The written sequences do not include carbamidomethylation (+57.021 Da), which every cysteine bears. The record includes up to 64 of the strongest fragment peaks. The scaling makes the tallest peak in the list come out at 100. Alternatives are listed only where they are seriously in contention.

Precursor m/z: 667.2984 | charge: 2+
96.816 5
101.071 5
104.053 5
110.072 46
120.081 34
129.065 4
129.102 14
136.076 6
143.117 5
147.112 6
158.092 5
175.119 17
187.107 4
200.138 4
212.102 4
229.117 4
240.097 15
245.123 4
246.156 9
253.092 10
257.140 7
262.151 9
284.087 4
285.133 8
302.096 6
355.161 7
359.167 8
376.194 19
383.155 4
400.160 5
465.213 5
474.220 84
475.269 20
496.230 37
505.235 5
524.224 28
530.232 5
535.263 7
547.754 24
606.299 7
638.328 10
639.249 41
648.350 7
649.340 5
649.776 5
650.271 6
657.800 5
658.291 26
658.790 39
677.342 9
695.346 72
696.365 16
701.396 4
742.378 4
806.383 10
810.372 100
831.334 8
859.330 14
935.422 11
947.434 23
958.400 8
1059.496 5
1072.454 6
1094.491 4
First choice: [Gln->pyro-Glu]-QQFHDGYVNSR [99%]
PTMs: cyclisation to pyroglutamate on the N-terminus
Calculated mass: 1332.5847 Da
Precursor mass error: -1.8 ppm
Backbone bonds with an ion: 9 of 10
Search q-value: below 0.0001
Measured neutral mass: 1332.582 Da
Order taken from the database: Q1-Q2
Annotated peaks:
175.12: y1
262.15: y2
376.19: y3
475.27: y4
638.33: y5
695.35: y6
810.37: y7
947.43: y8
474.22: y8^2+
1094.49: y9
547.75: y9^2+
240.10: b2
524.22: b4
639.25: b5
859.33: b7
958.40: b8
1072.45: b9
158.09: y1-NH3
245.12: y2-NH3
677.34: y6-H2O
465.21: y8-H2O^2+
212.10: a2
359.17: a3
496.23: a4
658.29: precursor-H2O^2+
658.79: precursor-NH3^2+
253.09: internal HD
257.14: internal FH-CO
285.13: internal FH
400.16: internal FHD
101.07: imm(Q)
110.07: imm(H)
120.08: imm(F)
136.08: imm(Y)

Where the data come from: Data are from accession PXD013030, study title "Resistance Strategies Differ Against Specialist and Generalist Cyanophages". The sample: organism: Synechococcus; treatment: cyanophage infection. Protease: trypsin. Mass spectrometer Q Exactive, fragmentation HCD.